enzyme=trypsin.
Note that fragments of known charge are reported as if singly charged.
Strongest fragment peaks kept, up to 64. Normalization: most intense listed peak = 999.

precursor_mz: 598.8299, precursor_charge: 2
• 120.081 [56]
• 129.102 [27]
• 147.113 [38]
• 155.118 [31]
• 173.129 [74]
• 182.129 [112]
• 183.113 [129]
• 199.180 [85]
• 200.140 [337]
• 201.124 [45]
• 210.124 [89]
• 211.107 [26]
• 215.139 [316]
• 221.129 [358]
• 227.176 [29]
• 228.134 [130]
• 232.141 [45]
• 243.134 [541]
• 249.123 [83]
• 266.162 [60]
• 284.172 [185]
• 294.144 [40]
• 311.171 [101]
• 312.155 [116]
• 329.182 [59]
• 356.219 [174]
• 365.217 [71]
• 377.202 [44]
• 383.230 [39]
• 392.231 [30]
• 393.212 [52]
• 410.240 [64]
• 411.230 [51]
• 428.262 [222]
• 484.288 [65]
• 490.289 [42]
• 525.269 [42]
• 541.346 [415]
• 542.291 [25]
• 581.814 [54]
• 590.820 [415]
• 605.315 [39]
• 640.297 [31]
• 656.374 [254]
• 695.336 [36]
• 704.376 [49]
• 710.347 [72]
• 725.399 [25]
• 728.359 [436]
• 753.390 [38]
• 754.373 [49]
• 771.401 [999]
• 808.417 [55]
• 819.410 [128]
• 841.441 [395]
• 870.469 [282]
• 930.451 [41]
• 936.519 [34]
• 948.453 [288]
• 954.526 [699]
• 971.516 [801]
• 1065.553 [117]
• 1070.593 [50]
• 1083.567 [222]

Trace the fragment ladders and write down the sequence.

With a charge of 2+, the precursor at m/z 598.8299 amounts to 1195.645 Da as a neutral molecule.

y series | from C-terminus | start H2O + H+ (19.018):
y1 147.113: +128.095 = K
y2 284.172: +137.059 = H
y4 484.288: +200.116 = maybe L/I + S, or T + V; order not shown
y6 728.359: +244.071 = maybe D + E, or M(+15.99) + P; order not shown
y7 841.441: +113.082 = L/I
y8 954.526: +113.085 = L/I
y9 1083.567: +129.041 = E
How far from the last y ion to MH+? 113.09 = L/I

b series | from N-terminus | start H+ (1.007):
b2 243.134: +242.127 = maybe E + L/I, or K + N; order not shown
b3 356.219: +113.085 = L/I

Result: LELL[244.071 Da][200.116 Da]HK, incomplete where a mass is shown. Any L could be I.

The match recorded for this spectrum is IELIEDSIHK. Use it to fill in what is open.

ED accounts for the 244.071 gap (calc. 244.070).
SI accounts for the 200.116 gap (calc. 200.116).
Its calculated mass is 1195.645 Da, and the precursor gives 1195.645.

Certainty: very high
Peak labels:
129.102 y1-H2O
147.113 y1
215.139 a2
243.134 b2
266.162 y2-H2O
284.172 y2
356.219 b3
484.288 y4
542.291 y9^2
710.347 y6-H2O
728.359 y6
841.441 y7
936.519 y8-H2O
954.526 y8
1065.553 y9-H2O
1083.567 y9